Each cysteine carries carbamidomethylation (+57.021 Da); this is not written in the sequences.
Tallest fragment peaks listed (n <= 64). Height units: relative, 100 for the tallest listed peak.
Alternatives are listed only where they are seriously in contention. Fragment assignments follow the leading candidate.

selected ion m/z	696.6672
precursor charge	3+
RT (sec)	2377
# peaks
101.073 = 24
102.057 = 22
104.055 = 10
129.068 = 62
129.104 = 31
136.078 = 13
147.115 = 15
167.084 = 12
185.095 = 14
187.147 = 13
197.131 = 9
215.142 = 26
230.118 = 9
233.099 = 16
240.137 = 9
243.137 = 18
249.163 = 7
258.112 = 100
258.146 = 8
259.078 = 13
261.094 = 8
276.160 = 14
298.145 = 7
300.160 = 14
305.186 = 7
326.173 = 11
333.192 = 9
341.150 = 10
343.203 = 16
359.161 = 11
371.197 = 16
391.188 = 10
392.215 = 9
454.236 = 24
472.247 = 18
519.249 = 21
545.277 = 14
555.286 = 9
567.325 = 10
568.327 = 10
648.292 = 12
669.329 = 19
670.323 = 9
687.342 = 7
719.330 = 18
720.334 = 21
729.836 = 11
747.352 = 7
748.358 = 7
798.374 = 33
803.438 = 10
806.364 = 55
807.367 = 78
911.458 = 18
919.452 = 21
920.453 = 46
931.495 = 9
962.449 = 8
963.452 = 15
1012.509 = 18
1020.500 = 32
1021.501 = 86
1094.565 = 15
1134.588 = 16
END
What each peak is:
147.115: y1
305.186: y3
392.215: y4
555.286: y5
669.329: y6
798.374: y7
911.458: y8
1012.509: y9
261.094: b2
129.104: y1-18
720.334: y13-18^2
962.449: b17-18^2
102.057: a1
233.099: a2
104.055: imm. M
136.078: imm. Y
Rank 1: EMLEKPNSM(+15.99)TLENYSSAK - medium; else EM(+15.99)LEKPNSMTLENYSSAK - very low
From protein: DNA-directed RNA polymerase subunit omega (rpoZ, A0A291KIU7) | Species: Brochothrix thermosphacta | Measured neutral mass: 2086.980 Da
Looks chimeric with: GAEITISAEGADEK [z=2] - b2 129.068, b3 258.112, y2 276.160, b4 371.197, y3 391.188, b5 472.247, y5 519.249, y6 648.292, y7 719.330, y8 806.364, y9 919.452, y10 1020.500

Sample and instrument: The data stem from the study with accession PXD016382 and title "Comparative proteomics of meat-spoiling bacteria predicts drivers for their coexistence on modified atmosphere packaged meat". Experimental condition: material: bacterial cells; medium: meat simulation medium; time: exponential growth phase. Protein digestion was performed with trypsin. Instrument: Q Exactive HF-X, HCD.